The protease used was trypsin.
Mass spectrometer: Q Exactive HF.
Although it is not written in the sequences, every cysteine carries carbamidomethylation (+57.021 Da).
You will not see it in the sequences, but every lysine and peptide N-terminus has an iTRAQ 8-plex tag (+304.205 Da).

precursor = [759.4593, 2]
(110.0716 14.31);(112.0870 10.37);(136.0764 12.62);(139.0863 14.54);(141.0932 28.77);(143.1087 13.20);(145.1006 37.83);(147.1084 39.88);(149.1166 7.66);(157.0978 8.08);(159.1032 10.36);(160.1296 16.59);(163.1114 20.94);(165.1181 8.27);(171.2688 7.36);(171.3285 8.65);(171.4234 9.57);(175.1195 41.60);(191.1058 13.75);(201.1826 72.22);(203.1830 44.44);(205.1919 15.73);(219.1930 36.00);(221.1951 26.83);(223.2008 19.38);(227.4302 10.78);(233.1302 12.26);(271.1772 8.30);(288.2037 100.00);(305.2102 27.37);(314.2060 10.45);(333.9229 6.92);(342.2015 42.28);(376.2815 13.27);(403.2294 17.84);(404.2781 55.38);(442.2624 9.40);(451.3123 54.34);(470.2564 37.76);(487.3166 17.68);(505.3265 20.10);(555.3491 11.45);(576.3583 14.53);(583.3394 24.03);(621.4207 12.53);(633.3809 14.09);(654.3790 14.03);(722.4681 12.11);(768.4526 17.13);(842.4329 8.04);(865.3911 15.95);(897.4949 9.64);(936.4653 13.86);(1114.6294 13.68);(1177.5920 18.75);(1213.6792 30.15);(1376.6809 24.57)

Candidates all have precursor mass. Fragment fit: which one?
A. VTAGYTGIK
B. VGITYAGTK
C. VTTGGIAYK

A, sequence VTAGYTGIK.

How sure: firm
What each peak is: 451.31 (y1), 621.42 (y3), 722.47 (y4), 1114.63 (y8), 404.28 (b1), 505.33 (b2), 576.36 (b3), 633.38 (b4), 897.49 (b6), 487.32 (b2-H2O), 376.28 (a1), 136.08 (imm. Y), 305.21 (tag ion)